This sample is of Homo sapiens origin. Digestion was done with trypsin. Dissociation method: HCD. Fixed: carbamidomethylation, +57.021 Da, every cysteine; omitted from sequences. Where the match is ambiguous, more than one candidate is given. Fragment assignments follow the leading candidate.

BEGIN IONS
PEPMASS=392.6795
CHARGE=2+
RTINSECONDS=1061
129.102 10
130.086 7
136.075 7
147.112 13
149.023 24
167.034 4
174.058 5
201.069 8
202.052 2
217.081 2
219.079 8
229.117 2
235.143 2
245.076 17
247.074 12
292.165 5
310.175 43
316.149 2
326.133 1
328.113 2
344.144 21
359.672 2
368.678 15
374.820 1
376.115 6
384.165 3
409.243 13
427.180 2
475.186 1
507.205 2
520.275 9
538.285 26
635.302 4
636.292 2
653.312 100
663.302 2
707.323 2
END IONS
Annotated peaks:
y1+ +K: 147.112
y2+ +Y: 310.175
y3+ +V: 409.243
y4+ +E: 538.285
y5+ +D: 653.312
b2+ +MD: 247.074
b3+ +E: 376.115
b4+ +V: 475.186
y1-H2O+: 129.102
y1-NH3+: 130.086
y2-H2O+: 292.165
y4-H2O+: 520.275
y5-H2O+: 635.302
a2+: 219.079
prec-NH3++: 384.165
int. DE-CO: 217.081
int. EV: 229.117
int. DE: 245.076
int. DEV-H2O: 326.133
int. DEV: 344.144
int. DEVY: 507.205
imm. Y: 136.075
Suggested sequence: MDEVYK [0.99]
Modified residues: none | Molecular formula: C34H53N7O12S | Intensity explained: 80% | Bonds covered: 5 of 5 | Species: Homo sapiens | Order not fixed by the main ion series: none